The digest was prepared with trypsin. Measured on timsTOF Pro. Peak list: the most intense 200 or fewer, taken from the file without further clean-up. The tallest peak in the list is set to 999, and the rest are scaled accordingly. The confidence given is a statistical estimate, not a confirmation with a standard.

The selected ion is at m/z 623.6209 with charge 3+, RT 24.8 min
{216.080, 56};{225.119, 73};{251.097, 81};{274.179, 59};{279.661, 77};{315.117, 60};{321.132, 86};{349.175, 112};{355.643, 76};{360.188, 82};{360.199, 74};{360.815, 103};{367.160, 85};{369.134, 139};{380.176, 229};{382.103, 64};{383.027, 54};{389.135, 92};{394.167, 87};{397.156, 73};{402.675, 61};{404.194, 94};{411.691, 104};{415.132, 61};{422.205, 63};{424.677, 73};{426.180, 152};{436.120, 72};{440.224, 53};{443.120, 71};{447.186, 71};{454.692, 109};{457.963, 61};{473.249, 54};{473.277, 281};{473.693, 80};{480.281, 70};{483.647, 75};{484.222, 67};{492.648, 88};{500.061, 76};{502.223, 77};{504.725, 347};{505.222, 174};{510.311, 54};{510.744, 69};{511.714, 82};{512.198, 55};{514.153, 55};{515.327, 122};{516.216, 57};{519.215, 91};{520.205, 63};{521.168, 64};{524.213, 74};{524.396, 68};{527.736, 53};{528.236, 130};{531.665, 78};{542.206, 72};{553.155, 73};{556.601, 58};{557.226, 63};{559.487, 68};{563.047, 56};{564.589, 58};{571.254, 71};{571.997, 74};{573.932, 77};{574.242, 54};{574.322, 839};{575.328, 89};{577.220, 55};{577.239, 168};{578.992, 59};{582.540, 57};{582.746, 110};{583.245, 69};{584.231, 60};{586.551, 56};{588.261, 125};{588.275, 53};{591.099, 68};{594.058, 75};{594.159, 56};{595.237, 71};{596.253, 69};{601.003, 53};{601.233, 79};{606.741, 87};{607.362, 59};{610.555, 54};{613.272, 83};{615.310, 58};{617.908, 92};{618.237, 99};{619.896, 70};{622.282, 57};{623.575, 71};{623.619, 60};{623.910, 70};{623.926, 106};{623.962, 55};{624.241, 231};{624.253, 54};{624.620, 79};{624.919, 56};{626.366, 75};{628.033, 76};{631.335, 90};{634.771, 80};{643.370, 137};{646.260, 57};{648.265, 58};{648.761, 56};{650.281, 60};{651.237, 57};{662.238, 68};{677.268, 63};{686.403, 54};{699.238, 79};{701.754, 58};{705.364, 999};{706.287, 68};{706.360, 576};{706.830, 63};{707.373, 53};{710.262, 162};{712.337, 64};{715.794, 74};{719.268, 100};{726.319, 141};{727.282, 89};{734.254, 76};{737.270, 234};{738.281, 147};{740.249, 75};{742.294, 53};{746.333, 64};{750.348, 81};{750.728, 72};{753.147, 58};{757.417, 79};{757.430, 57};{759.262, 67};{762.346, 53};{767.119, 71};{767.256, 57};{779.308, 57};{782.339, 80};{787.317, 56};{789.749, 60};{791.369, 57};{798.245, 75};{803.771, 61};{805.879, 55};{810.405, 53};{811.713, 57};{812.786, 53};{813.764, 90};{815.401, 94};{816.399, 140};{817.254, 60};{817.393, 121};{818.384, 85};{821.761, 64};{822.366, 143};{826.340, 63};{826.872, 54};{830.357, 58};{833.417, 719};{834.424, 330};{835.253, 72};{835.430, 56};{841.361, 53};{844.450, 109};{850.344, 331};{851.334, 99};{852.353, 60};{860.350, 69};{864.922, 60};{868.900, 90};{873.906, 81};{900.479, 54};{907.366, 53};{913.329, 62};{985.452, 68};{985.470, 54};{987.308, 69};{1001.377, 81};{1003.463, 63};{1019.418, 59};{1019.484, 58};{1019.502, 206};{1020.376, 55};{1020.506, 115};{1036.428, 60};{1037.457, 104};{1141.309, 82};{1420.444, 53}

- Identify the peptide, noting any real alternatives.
  NSHTHC(+57.02)LWQMTLGQR, near certain, 99%

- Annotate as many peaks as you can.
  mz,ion
360.20,y3
473.28,y4
574.32,y5
705.36,y6
833.42,y7
1019.50,y8
577.24,b5
737.27,b6
369.13,b6++
850.34,b7
1036.43,b8
582.75,b9++
648.27,b10++
815.40,y7-H2O
816.40,y7-NH3
706.83,y11-NH3++
868.90,y14-H2O++
719.27,b6-H2O
746.33,b12-H2O++
623.62,precursor+++
575.33,y5 iso1
583.25,b9++ iso1
648.76,b10++ iso1
834.42,y7 iso1
835.43,y7 iso2
1020.51,y8 iso1

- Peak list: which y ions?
  y3, y4, y5, y6, y7 and y8.

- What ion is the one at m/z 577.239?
  The peak at m/z 577.239 comes from b5, that is, the first 5 residues (NSHTH), charge 1+.